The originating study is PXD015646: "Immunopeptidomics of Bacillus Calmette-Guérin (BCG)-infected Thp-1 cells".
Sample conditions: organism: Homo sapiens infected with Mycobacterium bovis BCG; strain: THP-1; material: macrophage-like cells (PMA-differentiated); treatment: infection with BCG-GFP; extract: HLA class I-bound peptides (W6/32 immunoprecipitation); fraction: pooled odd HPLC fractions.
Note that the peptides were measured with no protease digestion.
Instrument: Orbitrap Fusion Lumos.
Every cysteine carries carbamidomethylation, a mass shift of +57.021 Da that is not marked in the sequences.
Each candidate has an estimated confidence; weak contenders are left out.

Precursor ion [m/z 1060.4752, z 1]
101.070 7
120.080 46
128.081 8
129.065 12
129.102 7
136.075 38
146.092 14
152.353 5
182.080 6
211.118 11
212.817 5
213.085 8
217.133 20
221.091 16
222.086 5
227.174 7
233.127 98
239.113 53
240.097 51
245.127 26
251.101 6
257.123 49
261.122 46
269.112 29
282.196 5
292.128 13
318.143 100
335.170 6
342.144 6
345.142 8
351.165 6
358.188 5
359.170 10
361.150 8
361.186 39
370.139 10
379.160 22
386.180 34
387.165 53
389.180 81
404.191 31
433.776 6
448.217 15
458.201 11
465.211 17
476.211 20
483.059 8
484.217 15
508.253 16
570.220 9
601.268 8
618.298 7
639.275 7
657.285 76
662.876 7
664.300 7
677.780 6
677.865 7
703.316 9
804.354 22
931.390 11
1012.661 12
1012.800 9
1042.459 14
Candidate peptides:
* QQFPYGASY (very high)
Mods: none | Elemental formula: C50H65N11O15 | Theoretical neutral mass: 1059.4662 Da | Precursor mass error: +1.7 ppm | Share of listed intensity explained: 46% | Cleavages seen: 5 of 8 | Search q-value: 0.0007 | Source protein: AT-rich interactive domain-containing protein 1B (ARID1B, Q8NFD5) | Location: 1397-1405 | Precursor neutral mass: 1059.468 Da | Order taken from the database: P4-Y5, G6-A7
What each peak is: a1 at 101.070, imm(F) at 120.080, imm(Y) at 136.075, y1 at 182.080, y2-18 at 251.101, b2 at 257.123, y2 at 269.112, internal YGA at 292.128, internal PYG at 318.143, y4-18 at 379.160, internal PYGA at 389.180, b3 at 404.191, internal FPYG at 465.211, internal PYGAS at 476.211, b4-17 at 484.217, y6-18 at 639.275, y6 at 657.285, b5 at 664.300, b6-18 at 703.316, y7 at 804.354, precursor-18 at 1042.459